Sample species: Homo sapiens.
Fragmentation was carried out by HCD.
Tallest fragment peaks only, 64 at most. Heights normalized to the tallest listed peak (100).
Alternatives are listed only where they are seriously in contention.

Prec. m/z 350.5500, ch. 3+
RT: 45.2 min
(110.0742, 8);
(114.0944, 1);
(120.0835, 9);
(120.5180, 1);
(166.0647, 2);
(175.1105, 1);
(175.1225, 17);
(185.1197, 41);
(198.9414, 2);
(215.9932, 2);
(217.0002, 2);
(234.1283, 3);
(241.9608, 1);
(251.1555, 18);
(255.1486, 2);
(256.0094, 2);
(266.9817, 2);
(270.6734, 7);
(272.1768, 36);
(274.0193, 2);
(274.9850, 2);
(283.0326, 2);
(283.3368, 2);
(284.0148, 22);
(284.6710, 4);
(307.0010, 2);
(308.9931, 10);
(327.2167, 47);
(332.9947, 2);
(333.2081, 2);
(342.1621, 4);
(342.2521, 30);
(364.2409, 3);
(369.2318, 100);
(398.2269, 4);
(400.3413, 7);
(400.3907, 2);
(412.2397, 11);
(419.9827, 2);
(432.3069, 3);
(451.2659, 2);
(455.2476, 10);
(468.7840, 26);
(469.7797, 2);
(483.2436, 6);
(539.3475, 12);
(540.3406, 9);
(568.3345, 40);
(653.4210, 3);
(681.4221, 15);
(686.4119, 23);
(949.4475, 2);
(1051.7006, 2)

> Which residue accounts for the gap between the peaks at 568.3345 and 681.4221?
The spacing of 113.0876 matches leucine or isoleucine (L/I), whose residue mass is 113.0841.

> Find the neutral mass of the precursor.
1048.628 Da, the result of (m/z minus 1.00728) times 3.

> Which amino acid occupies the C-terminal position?
Arginine [R].

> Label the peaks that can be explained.
110.0742: H immonium, 120.0835: F immonium, 175.1225: y1, 185.1197: y3²⁺, 251.1555: int. LH, 255.1486: y2-NH3, 272.1768: y2, 284.6710: b5²⁺, 342.1621: int. HFG, 364.2409: b3, 369.2318: y3, 398.2269: int. LHF, 412.2397: y7²⁺, 455.2476: int. LHFG, 468.7840: y8²⁺, 540.3406: a5, 568.3345: b5, 653.4210: a6, 681.4221: b6, 686.4119: y6

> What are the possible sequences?
ILHFGLPPR [firm, 99%]

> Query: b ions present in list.
b3, b5 and b6.

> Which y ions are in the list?
y1, y2, y3, y6, y7 and y8.